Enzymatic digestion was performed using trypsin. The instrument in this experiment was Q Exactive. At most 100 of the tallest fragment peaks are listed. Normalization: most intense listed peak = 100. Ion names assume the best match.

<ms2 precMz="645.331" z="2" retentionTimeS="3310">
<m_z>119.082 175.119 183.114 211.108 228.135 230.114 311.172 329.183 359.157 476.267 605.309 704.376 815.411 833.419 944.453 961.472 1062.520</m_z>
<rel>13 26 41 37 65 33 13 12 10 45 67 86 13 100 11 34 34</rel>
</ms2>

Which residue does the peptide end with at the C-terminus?
R = arginine.

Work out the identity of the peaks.
175.12 → y1 +R
476.27 → y4 +CVV
605.31 → y5 +E
704.38 → y6 +V
833.42 → y7 +E
961.47 → y8 +Q
1062.52 → y9 +T
228.14 → b2 +LN
329.18 → b3 +T
815.41 → y7-H2O
944.45 → y8-NH3
211.11 → b2-NH3
311.17 → b3-H2O
230.11 → internal TQ
359.16 → internal TQE

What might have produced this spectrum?
LNTQEVECVVR (confidence 0.99)

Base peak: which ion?
The peak at m/z 833.419 comes from y7, that is, the last 7 residues (EVECVVR), charge 1+.